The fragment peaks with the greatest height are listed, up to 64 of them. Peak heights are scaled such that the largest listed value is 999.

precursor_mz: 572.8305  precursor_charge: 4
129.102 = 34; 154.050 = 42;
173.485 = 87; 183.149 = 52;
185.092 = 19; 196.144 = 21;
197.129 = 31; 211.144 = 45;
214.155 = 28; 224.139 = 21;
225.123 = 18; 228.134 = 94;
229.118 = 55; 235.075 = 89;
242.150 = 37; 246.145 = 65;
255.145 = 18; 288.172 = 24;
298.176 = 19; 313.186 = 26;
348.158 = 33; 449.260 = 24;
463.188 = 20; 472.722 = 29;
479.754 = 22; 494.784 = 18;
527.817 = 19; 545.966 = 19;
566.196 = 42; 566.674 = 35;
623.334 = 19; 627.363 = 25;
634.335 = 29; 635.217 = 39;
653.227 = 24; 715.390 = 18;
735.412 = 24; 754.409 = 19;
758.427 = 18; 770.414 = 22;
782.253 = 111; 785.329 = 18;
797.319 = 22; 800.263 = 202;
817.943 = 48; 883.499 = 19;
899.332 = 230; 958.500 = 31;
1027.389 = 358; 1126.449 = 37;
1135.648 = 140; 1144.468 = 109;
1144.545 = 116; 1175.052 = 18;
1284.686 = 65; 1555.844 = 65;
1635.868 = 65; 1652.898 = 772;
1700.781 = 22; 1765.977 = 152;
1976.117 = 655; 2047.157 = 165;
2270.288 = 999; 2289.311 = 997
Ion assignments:
* 1652.898 = y16
* 1976.117 = y19
* 2047.157 = y20
* 1765.977 = y17
* 1635.868 = y16-NH3
* 1555.844 = y15
* 1284.686 = y12
* 817.943 = y16-H2O²⁺
* 242.150 = b2
* 634.335 = y12-NH3²⁺
* 214.155 = a2
* 313.186 = b3
* 224.139 = b2-H2O
* 298.176 = int. LPS
* 883.499 = y17²⁺
* 225.123 = b2-NH3
* 494.784 = y19⁴⁺
Proposed peptide: QLAPLLPSLAPSSARQGARRAQ
Confidence: 90%
Calculated monoisotopic mass: 2287.2873 Da; Matched intensity: 33%; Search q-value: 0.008; Organism: Homo sapiens; Residues the ladder does not order: Q1-L2, P4-L5, S8-A10, P11-Q22

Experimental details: Sample origin: Homo sapiens. The study characterises the HLA class I immunopeptidome of an Ewing sarcoma cell line expressing HLA-A*02:01 to find presented epitopes of the tumour-associated antigen LOXHD1. Cells were analysed before and after interferon gamma exposure, and the eluted peptides were fractionated into pools before LC-MS. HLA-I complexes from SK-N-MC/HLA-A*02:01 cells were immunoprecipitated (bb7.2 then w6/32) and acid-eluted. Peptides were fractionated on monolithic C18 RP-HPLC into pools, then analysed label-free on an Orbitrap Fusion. Sample details: run type: fraction series; strain: SK-N-MC expressing HLA-A*02:01; material: cells; health: Ewing sarcoma; treatment: untreated; extract: HLA class I peptides (bb7.2 immunoprecipitation); fraction: 4. Protease treatment was omitted before the peptides were measured. Data were collected on Orbitrap Fusion.